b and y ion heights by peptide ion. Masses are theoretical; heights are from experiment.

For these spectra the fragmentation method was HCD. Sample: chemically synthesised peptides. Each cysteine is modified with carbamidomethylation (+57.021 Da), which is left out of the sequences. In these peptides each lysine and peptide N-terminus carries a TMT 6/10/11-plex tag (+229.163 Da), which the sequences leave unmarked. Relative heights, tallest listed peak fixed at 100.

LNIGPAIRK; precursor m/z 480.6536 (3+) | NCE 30
266.692 [3.2] <y2++>
323.234 [5.3] <y3++>
343.254 [23.2] <b1>
376.276 [46.3] <y1>
407.279 [7.4] <y5++>
435.790 [18.9] <y6++>
457.297 [65.3] <b2>
492.332 [18.9] <y7++>
532.843 [25.3] <b8++>
549.353 [63.1] <y8++>
570.381 [20.0] <b3>
627.403 [100.0] <b4>
795.493 [40.0] <b6>
813.551 [4.2] <y5>
870.572 [9.5] <y6>
908.577 [7.4] <b7>
983.656 [3.2] <y7>
1097.699 [2.1] <y8>

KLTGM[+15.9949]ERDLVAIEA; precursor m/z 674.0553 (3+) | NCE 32
219.098 [20.9] <y2>
294.218 [13.4] <b1++>
332.182 [7.5] <y3>
350.760 [13.4] <b2++>
401.284 [17.9] <b3++>
429.794 [3.0] <b4++>
503.312 [3.0] <b5++>
567.833 [3.0] <b6++>
587.428 [6.0] <b1>
615.371 [1.5] <y6>
645.884 [4.5] <b7++>
703.397 [13.4] <b8++>
759.939 [11.9] <b9++>
809.474 [35.8] <b10++>
844.992 [100.0] <b11++>
886.499 [4.5] <y8>
901.534 [40.3] <b12++>
966.055 [4.5] <b13++>
1015.542 [3.0] <y9>
1219.599 [1.5] <y11>

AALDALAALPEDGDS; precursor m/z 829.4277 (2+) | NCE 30
221.077 [2.0] <y2>
301.207 [2.0] <b1>
372.244 [3.0] <b2>
393.125 [5.0] <y4>
485.328 [4.0] <b3>
522.168 [2.0] <y5>
600.355 [15.0] <b4>
619.221 [100.0] <y6>
671.393 [21.0] <b5>
732.305 [13.0] <y7>
784.477 [26.0] <b6>
855.514 [35.0] <b7>
926.551 [77.0] <b8>
1039.635 [41.0] <b9>

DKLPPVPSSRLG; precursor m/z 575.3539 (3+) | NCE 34
189.123 [4.0] <y2>
308.674 [8.0] <y6++>
345.197 [31.0] <b1>
351.731 [36.0] <b2++>
408.273 [100.0] <b3++>
432.257 [3.0] <y4>
455.261 [37.0] <y9++>
456.800 [56.0] <b4++>
505.326 [10.0] <b5++>
519.289 [4.0] <y5>
554.860 [67.0] <b6++>
616.341 [66.0] <y6>
646.903 [3.0] <b8++>
690.432 [19.0] <y11++>
702.455 [11.0] <b2>
715.410 [7.0] <y7>
812.462 [36.0] <y8>
815.539 [17.0] <b3>
909.515 [51.0] <y9>
1022.599 [5.0] <y10>
1108.713 [3.0] <b6>

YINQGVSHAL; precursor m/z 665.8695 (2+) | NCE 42
132.102 [7.0] <y1>
203.139 [4.0] <y2>
340.198 [18.0] <y3>
393.234 [64.0] <b1>
427.230 [8.0] <y4>
506.318 [50.0] <b2>
620.361 [49.0] <b3>
748.419 [37.0] <b4>
805.441 [100.0] <b5>
904.509 [43.0] <b6>
991.541 [33.0] <b7>

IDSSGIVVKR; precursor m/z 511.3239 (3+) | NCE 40
175.119 [71.4] <y1>
266.692 [4.4] <y2++>
316.226 [4.4] <y3++>
343.254 [18.7] <b1>
365.760 [6.6] <y4++>
422.303 [3.3] <y5++>
450.813 [5.5] <y6++>
458.281 [47.2] <b2>
494.329 [7.7] <y7++>
532.377 [5.5] <y2>
537.845 [79.1] <y8++>
545.313 [14.3] <b3>
595.359 [38.5] <y9++>
631.445 [9.9] <y3>
632.345 [15.4] <b4>
679.426 [31.9] <b9++>
689.367 [100.0] <b5>
730.514 [14.3] <y4>
802.451 [59.3] <b6>
843.598 [2.2] <y5>
900.619 [9.9] <y6>
901.519 [28.6] <b7>
987.651 [8.8] <y7>
1000.588 [11.0] <b8>
1074.683 [9.9] <y8>
1189.710 [17.6] <y9>

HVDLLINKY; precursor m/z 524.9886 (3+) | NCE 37
182.081 [3.0] <y1>
233.652 [1.0] <b2++>
291.166 [53.0] <b3++>
347.708 [25.0] <b4++>
367.229 [16.0] <b1>
404.250 [3.0] <b5++>
466.298 [8.0] <b2>
539.339 [23.0] <y2>
581.324 [100.0] <b3>
653.382 [72.0] <y3>
694.409 [82.0] <b4>
766.466 [34.0] <y4>
807.493 [41.0] <b5>
879.550 [4.0] <y5>
920.577 [1.0] <b6>

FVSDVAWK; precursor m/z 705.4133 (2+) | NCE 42
376.276 [63.0] <y1>
377.239 [67.0] <b1>
476.307 [22.0] <b2>
562.355 [39.0] <y2>
563.339 [13.0] <b3>
633.392 [30.0] <y3>
678.366 [100.0] <b4>
732.461 [22.0] <y4>
777.434 [28.0] <b5>
847.488 [6.0] <y5>
848.472 [28.0] <b6>
934.520 [13.0] <y6>
1033.588 [7.0] <y7>

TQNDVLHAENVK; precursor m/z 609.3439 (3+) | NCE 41
331.218 [8.0] <b1>
376.276 [33.0] <y1>
459.276 [10.0] <b2>
463.766 [5.0] <y6++>
475.344 [13.0] <y2>
519.282 [6.0] <b7++>
554.801 [2.0] <b8++>
573.319 [7.0] <b3>
589.387 [17.0] <y3>
619.322 [2.0] <b9++>
688.346 [100.0] <b4>
718.430 [20.0] <y4>
787.415 [46.0] <b5>
789.467 [27.0] <y5>
900.499 [30.0] <b6>
926.526 [5.0] <y6>
1039.610 [1.0] <y7>

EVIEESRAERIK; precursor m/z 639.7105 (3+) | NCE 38
323.234 [8.8] <y3++>
359.213 [29.4] <b1>
376.276 [35.3] <y1>
423.274 [2.9] <y5++>
458.281 [26.5] <b2>
489.360 [20.6] <y2>
501.324 [2.9] <y6++>
544.841 [100.0] <y7++>
571.365 [20.6] <b3>
609.362 [26.5] <y8++>
636.835 [11.8] <b9++>
645.461 [8.8] <y3>
673.883 [8.8] <y9++>
700.408 [32.3] <b4>
714.886 [14.7] <b10++>
730.425 [11.8] <y10++>
771.428 [14.7] <b11++>
774.503 [2.9] <y4>
779.959 [26.5] <y11++>
829.450 [41.2] <b5>
845.541 [11.8] <y5>
916.482 [2.9] <b6>